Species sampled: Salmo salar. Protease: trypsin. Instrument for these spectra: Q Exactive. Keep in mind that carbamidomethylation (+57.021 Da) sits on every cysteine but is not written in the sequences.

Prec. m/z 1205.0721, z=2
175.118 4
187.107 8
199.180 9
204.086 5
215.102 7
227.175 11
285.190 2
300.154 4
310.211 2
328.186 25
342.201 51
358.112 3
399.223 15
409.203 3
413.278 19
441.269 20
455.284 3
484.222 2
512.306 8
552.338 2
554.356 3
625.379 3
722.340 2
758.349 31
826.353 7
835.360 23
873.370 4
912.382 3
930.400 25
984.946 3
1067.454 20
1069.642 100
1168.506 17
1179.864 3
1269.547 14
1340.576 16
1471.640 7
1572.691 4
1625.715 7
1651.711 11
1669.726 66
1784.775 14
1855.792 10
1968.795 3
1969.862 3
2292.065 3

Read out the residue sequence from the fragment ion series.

Precursor m/z 1205.0721 at 2+ works out to 2408.130 Da neutral mass.

Beginning at water plus a proton (19.018), read the y ions from the C-terminus:
y1 175.118: +156.100 = R
y(n) 758.349: +583.231 = a gap (residues unknown)
y(n) 873.370: +115.021 = D
y(n) 930.400: +57.030 = G
y(n) 1067.454: +137.054 = H
y(n) 1168.506: +101.052 = T
y(n) 1269.547: +101.041 = T
y(n) 1340.576: +71.029 = A
y(n) 1669.726: +329.150 = a gap (residues unknown)
y(n) 1855.792: +186.066 = a gap that fits W, or A + D, or E + G (order open)
Interval from the last y ion to the full peptide (MH+): 553.34 = a gap (residues unknown)

Take a proton (1.007) as the start and read the b series from the N-terminus:
b2 227.175: +226.168 = possibly L/I + L/I
b3 342.201: +115.026 = D
b4 441.269: +99.068 = V
b5 554.356: +113.087 = L/I
b6 625.379: +71.023 = A

The complement of y 1669.726 lies 115.04 from b 625.379: D

From these steps alone: {226.168}DVLAD{329.150}ATTHGD{583.231}R. Each L may be isoleucine.

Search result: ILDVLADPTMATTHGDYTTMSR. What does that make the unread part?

The gap of 226.168 is IL, calculated 226.168.
The gap of 329.150 is PTM, calculated 329.141.
The gap of 583.231 is YTTMS, calculated 583.231.
Whole peptide: calculated 2408.135 Da, measured 2408.130.

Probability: 0.99
Annotation: [(1669.726, "y15+"), (342.201, "b3+"), (758.349, "y6+"), (328.186, "int. LDV"), (930.400, "y8+"), (835.360, "y15++"), (441.269, "b4+"), (1067.454, "y9+"), (413.278, "a4+"), (1168.506, "y10+"), (1340.576, "y12+"), (399.223, "int. DVLA"), (1784.775, "y16+"), (1269.547, "y11+"), (1651.711, "y15-H2O+"), (227.175, "b2+"), (1855.792, "y17+"), (199.180, "a2+"), (187.107, "int. DV-CO"), (215.102, "int. DV"), (826.353, "y15-H2O++"), (1471.640, "y13+"), (175.118, "y1+"), (1572.691, "y14+"), (300.154, "int. LAD"), (873.370, "y7+"), (912.382, "y8-H2O+"), (554.356, "b5+"), (984.946, "y18++"), (625.379, "b6+")]